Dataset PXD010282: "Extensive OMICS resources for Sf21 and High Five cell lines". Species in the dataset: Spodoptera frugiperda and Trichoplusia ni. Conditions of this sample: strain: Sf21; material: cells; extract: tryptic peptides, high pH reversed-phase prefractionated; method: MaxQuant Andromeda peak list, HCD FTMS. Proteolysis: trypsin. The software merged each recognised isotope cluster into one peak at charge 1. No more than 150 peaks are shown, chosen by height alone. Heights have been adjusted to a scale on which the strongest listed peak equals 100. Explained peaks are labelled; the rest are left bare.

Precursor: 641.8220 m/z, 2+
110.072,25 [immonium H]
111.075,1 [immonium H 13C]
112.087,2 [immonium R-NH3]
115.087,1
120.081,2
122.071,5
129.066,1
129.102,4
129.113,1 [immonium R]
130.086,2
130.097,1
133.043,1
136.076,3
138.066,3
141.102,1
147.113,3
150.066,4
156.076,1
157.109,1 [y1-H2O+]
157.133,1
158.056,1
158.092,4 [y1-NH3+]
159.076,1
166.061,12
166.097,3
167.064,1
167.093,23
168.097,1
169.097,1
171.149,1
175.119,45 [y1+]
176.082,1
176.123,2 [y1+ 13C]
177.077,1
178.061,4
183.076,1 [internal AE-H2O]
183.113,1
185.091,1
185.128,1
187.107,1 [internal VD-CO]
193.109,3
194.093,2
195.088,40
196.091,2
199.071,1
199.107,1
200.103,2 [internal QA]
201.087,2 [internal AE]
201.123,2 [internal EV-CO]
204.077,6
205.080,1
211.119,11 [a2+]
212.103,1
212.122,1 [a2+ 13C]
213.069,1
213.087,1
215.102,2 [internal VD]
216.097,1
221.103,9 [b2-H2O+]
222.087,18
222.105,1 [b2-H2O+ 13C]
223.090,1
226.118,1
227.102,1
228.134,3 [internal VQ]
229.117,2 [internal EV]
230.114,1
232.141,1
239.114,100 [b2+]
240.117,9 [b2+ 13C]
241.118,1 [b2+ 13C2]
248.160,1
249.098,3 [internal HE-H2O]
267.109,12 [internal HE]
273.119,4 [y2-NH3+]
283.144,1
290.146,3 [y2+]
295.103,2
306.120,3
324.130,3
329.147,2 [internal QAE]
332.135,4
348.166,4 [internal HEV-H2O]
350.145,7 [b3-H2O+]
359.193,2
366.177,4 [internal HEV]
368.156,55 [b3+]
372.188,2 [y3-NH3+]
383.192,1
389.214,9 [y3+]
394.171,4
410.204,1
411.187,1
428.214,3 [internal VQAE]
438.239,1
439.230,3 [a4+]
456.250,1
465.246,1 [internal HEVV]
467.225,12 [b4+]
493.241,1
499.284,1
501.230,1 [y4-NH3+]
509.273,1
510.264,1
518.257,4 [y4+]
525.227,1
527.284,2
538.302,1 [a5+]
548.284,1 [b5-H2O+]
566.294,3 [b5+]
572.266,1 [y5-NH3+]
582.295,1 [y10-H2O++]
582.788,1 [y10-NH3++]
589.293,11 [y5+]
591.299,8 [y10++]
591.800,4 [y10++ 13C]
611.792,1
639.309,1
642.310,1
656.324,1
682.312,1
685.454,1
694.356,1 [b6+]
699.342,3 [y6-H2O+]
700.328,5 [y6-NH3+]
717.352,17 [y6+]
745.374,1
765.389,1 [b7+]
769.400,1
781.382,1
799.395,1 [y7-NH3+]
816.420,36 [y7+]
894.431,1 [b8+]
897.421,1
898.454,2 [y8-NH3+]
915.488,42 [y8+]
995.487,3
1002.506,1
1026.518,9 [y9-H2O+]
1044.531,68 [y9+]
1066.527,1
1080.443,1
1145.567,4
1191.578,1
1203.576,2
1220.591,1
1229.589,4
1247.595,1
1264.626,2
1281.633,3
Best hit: THEVVQAEVDR, 99%
PTMs: none | Theoretical neutral mass: 1281.6313 Da | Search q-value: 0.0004 | Observed mass: 1281.629 Da | Residues whose order the peaks leave open: none